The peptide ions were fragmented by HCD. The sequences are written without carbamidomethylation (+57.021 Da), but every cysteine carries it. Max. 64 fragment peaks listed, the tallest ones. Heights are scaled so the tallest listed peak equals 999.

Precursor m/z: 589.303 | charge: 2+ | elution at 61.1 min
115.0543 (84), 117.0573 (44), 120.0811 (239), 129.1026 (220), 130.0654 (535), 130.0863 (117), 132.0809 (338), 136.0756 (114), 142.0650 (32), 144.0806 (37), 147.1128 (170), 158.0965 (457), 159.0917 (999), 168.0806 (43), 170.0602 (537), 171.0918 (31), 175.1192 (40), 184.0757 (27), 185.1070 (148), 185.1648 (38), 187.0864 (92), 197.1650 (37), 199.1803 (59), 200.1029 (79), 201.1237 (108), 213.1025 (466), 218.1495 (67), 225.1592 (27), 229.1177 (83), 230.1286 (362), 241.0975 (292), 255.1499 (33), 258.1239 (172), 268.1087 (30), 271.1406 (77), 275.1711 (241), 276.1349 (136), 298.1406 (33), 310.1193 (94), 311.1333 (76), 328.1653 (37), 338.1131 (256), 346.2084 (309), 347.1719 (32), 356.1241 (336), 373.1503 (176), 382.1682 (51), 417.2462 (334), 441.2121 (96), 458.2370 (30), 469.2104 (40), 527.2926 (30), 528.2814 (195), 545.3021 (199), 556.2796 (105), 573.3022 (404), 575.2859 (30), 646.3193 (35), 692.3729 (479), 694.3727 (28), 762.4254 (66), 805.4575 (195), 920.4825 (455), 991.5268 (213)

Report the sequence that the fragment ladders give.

For the precursor at m/z 589.303 in charge state 2+, the neutral mass is 1176.591 Da.

y series, C-terminal residue first, counted from water plus a proton (19.018):
y1 147.1128: +128.0950 = K
y2 218.1495: +71.0367 = A
y3 275.1711: +57.0216 = G
y4 346.2084: +71.0373 = A
y5 417.2462: +71.0378 = A
y6 545.3021: +128.0559 = Q
y7 692.3729: +147.0708 = F
y8 805.4575: +113.0846 = L/I
y9 920.4825: +115.0250 = D
y10 991.5268: +71.0443 = A
Mass difference, last y ion to MH+: 186.07 = W

b series from the N-terminal end, starting value H+ (1.007):
b2 258.1239: +257.1166 = possibly A + W, or E + Q
b3 373.1503: +115.0264 = D

Spectrum assigned to WADLFQAAGAK (calc. 1176.593 Da). The ladders do not distinguish L from I.

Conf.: confident, 99%
Annotated peaks: 147.1128 is y(1), 218.1495 is y(2), 275.1711 is y(3), 346.2084 is y(4), 417.2462 is y(5), 545.3021 is y(6), 692.3729 is y(7), 805.4575 is y(8), 920.4825 is y(9), 991.5268 is y(10), 258.1239 is b(2), 373.1503 is b(3), 129.1026 is y(1)-H2O, 130.0863 is y(1)-NH3, 201.1237 is y(2)-NH3, 528.2814 is y(6)-NH3, 230.1286 is a(2), 200.1029 is int. QA, 229.1177 is int. DL, 271.1406 is int. QAA, 276.1349 is int. FQ, 347.1719 is int. FQA, 120.0811 is immonium F, 159.0917 is immonium W